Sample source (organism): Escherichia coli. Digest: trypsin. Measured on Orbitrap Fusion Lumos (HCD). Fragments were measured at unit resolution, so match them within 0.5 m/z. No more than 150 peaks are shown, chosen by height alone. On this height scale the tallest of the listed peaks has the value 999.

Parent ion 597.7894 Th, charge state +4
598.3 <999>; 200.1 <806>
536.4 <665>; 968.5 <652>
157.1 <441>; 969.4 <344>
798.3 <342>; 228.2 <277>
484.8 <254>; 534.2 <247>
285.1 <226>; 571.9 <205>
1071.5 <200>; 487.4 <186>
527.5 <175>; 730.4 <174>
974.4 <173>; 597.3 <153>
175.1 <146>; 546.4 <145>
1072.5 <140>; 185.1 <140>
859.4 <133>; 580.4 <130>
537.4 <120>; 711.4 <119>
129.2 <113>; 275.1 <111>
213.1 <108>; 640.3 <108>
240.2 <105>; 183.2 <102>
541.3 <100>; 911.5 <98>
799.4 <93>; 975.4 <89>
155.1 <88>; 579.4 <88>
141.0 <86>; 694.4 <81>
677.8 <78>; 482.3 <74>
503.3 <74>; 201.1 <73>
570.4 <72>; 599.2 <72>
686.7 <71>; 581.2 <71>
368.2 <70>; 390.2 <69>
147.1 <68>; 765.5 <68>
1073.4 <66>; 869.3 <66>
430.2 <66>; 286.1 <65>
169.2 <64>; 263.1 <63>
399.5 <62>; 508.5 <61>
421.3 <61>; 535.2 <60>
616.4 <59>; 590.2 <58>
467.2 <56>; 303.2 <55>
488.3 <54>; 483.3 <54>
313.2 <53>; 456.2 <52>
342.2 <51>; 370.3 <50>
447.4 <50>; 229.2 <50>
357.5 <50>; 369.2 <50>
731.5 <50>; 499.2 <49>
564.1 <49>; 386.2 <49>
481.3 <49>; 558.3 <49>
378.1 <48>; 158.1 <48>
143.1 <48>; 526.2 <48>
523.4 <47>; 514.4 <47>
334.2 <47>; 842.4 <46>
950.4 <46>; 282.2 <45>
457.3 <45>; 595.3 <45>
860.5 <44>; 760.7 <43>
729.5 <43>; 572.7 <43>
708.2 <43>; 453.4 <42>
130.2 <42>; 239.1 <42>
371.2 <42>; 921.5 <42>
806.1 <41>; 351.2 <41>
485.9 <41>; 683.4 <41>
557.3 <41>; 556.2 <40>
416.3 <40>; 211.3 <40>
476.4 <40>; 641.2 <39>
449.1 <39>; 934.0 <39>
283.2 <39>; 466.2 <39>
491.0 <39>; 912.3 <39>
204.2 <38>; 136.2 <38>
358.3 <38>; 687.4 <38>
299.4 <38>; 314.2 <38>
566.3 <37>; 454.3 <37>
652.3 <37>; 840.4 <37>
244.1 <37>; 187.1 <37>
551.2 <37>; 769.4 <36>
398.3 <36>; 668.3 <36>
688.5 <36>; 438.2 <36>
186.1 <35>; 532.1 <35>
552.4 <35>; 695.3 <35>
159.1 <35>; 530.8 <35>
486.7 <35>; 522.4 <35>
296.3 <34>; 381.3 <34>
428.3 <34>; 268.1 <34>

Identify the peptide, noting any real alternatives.
AIQKELGEM[Oxidation]DDAPDENEALKR
Confidence: secure
Close rivals: none found

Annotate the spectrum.
a2 or y1-H2O 157.1, y1 175.1, b2 185.1, a3 or y2-H2O 285.1, y2 303.2, b3 313.2, y3 416.3, y7^2 430.2, y4 487.4, y4 isotope 488.3, y9^2 536.4, b5 570.4, y10^2 571.9, y5 616.4, y12-H2O^2 677.8, b6 683.4, y6 730.4, y6 isotope 731.5, b14^2 765.5, y7 859.4, y7 isotope 860.5, b8 869.3, y8 974.4, y8 isotope 975.4, y9 1071.5, y9 isotope 1072.5